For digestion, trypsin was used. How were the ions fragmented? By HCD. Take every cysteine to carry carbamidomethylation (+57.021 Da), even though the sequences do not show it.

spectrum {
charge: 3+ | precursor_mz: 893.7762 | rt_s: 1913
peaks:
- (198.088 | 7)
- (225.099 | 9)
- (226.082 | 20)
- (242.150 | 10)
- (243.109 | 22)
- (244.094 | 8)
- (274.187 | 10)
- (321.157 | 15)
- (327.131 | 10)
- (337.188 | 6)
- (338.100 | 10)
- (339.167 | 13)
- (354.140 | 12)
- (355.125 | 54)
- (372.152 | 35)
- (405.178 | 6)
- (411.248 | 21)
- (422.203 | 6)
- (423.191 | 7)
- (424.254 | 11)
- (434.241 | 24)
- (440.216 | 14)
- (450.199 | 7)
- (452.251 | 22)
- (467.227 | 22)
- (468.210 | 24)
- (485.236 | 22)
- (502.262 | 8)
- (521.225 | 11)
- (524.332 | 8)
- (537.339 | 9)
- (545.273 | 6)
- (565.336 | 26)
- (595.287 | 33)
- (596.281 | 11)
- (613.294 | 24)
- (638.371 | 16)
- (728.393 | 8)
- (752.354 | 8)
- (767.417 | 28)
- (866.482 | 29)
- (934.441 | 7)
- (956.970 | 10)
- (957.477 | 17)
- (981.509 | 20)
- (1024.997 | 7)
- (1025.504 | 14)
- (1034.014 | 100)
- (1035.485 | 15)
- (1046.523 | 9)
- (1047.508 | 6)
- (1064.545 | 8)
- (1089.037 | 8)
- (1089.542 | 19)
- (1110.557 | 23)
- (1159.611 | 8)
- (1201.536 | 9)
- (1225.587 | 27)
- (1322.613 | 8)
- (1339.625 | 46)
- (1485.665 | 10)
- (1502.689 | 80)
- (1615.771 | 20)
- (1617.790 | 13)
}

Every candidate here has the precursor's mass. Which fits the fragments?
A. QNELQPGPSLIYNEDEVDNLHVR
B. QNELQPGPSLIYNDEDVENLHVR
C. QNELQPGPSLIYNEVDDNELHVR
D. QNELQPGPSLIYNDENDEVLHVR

B.

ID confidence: 0.99
Interpreted peaks: 274.19 [y2], 411.25 [y3], 524.33 [y4], 638.37 [y5], 767.42 [y6], 866.48 [y7], 981.51 [y8], 1110.56 [y9], 1225.59 [y10], 1339.63 [y11], 1502.69 [y12], 1615.77 [y13], 956.97 [y16++], 1034.01 [y18++], 243.11 [b2], 372.15 [b3], 485.24 [b4], 613.29 [b5], 1064.55 [b10], 1322.61 [y11-NH3], 1485.67 [y12-NH3], 1025.00 [y18-H2O++], 1025.50 [y18-NH3++], 1089.04 [y19-H2O++], 1089.54 [y19-NH3++], 225.10 [b2-H2O], 226.08 [b2-NH3], 354.14 [b3-H2O], 355.13 [b3-NH3], 467.23 [b4-H2O], 468.21 [b4-NH3], 595.29 [b5-H2O], 1046.52 [b10-H2O], 1047.51 [b10-NH3], 1159.61 [b11-H2O], 242.15 [internal LQ], 244.09 [internal NE], 339.17 [internal PGPS], 452.25 [internal PGPSL], 565.34 [internal PGPSLI], 957.48 [y16++ M+1]